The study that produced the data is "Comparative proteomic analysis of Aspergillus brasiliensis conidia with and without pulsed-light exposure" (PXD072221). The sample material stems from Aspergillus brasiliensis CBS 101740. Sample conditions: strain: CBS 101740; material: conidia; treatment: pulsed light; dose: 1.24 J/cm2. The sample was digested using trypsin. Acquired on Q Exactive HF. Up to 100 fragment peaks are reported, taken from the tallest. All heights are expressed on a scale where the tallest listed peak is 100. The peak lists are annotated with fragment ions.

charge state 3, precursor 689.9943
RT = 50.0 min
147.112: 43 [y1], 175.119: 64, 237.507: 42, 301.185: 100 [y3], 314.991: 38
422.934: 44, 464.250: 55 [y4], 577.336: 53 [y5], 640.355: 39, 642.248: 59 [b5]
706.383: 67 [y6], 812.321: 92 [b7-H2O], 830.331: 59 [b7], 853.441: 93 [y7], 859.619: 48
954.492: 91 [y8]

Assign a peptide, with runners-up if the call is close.
  M[Oxidation]LHDESTVGQTFELYGPK, probability 0.99

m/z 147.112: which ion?
The signal at m/z 147.112 is annotated y1: the last residue (K), charge 1+.

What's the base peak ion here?
m/z 301.185 is identified as y3, representing the last 3 residues (GPK), charge 1+.

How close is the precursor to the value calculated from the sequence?
Theory gives m/z 689.9946; the error is then -0.4 ppm.

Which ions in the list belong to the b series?
b5 and b7.